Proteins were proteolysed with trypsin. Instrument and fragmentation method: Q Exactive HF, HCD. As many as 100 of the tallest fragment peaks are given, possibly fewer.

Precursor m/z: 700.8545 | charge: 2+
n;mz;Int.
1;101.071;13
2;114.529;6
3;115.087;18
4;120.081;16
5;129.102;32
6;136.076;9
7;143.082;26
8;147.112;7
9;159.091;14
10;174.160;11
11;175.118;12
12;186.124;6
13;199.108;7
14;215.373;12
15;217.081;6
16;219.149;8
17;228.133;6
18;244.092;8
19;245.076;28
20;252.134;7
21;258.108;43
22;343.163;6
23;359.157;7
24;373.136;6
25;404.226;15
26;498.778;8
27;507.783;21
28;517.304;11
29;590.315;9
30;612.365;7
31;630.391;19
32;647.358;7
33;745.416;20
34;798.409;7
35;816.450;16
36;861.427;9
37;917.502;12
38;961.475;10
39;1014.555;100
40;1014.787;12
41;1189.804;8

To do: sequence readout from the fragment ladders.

The uncharged mass of the precursor at m/z 700.8545 (2+) is 1399.694 Da.

Start at 19.018 (water plus a proton) and follow the y series from the C-terminus:
y1 175.118: +156.100 = R
y3 404.226: +229.108 = a mass that would fit Q + T
y4 517.304: +113.078 = L/I
y5 630.391: +113.087 = L/I
y6 745.416: +115.025 = D
y7 816.450: +71.034 = A
y8 917.502: +101.052 = T
y9 1014.555: +97.053 = P
Delta (MH+ - last y): 386.15 = a stretch of undetermined residues

b ions read from the N-terminal end; the starting point is a proton (1.007):
b2 143.082: +142.075 = a mass that would fit A + A
b3 258.108: +115.026 = D

Across the two ladders, b 258.108 to the complement of y 1014.555: 129.05 = E

What the steps support is (142.075 Da)DEPTADLL(229.108 Da)R; they leave the rest open. I and L are not distinguished.

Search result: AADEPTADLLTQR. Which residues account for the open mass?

142.075 Da is AA, whose residues add up to 142.074.
229.108 Da is TQ, whose residues add up to 229.106.
Peptide mass: 1399.694 Da (calculated).

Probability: 99%
Peak labels:
| m/z | ion |
|---|---|
| 101.071 | imm Q |
| 115.087 | a2+ |
| 143.082 | b2+ |
| 175.118 | y1+ |
| 199.108 | internal PT |
| 217.081 | internal DE-CO |
| 245.076 | internal DE |
| 258.108 | b3+ |
| 404.226 | y3+ |
| 498.778 | y9-H2O++ |
| 507.783 | y9++ |
| 517.304 | y4+ |
| 630.391 | y5+ |
| 745.416 | y6+ |
| 816.450 | y7+ |
| 917.502 | y8+ |
| 1014.555 | y9+ |